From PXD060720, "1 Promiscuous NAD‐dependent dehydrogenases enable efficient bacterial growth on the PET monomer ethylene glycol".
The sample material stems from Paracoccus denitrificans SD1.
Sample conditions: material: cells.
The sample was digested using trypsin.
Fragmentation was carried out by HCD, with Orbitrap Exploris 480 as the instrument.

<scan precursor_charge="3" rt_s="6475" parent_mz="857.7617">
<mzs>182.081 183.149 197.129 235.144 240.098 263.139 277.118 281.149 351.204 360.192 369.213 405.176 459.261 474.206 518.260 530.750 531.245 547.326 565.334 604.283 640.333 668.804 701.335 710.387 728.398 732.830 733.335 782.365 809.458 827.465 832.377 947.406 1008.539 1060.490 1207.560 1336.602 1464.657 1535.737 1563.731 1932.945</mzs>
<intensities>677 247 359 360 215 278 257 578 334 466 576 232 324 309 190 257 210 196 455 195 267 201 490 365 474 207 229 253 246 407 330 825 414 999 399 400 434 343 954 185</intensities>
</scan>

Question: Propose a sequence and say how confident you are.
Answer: {"MRNEAVMDLFEQVPIGTPVYVY": "99%"}

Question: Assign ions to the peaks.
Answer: b9+ 1060.490, b13+ 1563.731, b8+ 947.406, y1+ 182.081, y2+ 281.149, int. PIGT 369.213, b6+ 701.335, int. PVY 360.192, int. PIGTPV 565.334, b12+ 1464.657, y9+ 1008.539, b11+ 1336.602, b10+ 1207.560, int. VP 197.129, a13+ 1535.737, b7+ 832.377, int. PVYV 459.261, b8++ 474.206, y2-H2O+ 263.139, y5+ 640.333, b9++ 530.750, int. FE 277.118, b13++ 782.365, int. FEQ 405.176, b12++ isotope 733.335, b12++ 732.830, b11++ 668.804, b10++ 604.283, int. LFEQ 518.260

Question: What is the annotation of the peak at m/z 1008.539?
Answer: m/z 1008.539 is assigned as y9+, that is, the last 9 residues (PIGTPVYVY), charge 1+.

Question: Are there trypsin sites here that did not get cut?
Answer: The missed-cleavage count is 1, with no cut after R2.

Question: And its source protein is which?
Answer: ErfK/YbiS/YcfS/YnhG family protein (Pden_0522, A1AZE0), residues 171 to 192.